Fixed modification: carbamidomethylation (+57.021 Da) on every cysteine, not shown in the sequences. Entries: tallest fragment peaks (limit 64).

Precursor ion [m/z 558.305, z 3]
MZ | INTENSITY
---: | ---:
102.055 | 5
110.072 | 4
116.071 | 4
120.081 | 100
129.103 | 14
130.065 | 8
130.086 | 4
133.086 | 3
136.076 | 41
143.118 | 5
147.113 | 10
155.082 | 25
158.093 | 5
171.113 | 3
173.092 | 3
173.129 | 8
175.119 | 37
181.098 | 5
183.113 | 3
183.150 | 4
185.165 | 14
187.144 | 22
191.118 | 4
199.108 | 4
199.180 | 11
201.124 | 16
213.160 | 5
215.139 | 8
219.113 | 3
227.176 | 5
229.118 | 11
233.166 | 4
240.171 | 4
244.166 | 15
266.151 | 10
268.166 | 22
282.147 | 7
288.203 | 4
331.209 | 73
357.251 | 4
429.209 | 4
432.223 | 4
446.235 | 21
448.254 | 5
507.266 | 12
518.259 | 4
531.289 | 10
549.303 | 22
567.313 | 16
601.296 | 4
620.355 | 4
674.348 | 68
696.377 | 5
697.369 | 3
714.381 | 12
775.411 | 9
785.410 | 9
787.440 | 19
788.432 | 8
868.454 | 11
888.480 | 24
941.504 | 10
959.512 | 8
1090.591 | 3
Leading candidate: PGLPTTFATLDIDGVR [0.99]
Modifications: none
Matched intensity: 72%
Protein: Gephyrin (GPHN, Q9NQX3)
Position in protein: 603-618
Species: Homo sapiens
Residues the ladder does not order: P4-T6, D11-I12, G14-V15
Ion assignments: y1+ (175.12) | y3+ (331.21) | y4+ (446.24) | y6+ (674.35) | y7+ (787.44) | y8+ (888.48) | y9+ (959.51) | y15++ (788.43) | b2+ (155.08) | b3+ (268.17) | b6+ (567.31) | b7+ (714.38) | b8+ (785.41) | y1-NH3+ (158.09) | y4-NH3+ (429.21) | y9-H2O+ (941.50) | b5-H2O+ (448.25) | b6-H2O+ (549.30) | b7-H2O+ (696.38) | b9-H2O+ (868.45) | a3+ (240.17) | GL-CO internal (143.12) | GL internal (171.11) | AT internal (173.09) | PT-H2O internal (181.10) | TL-CO internal (187.14) | FA-CO internal (191.12) | PT internal (199.11) | LD-CO internal (201.12) | TL internal (215.14) | FA internal (219.11) | LD internal (229.12) | PTTFA internal (518.26) | imm(F) (120.08)

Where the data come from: The origin of the sample is Homo sapiens. Proteins analysed by LC-MS/MS on a Q Exactive. Conditions of this sample: method: Q Exactive, LC-MS/MS. The proteins underwent trypsin digestion. The spectra were recorded with HCD fragmentation.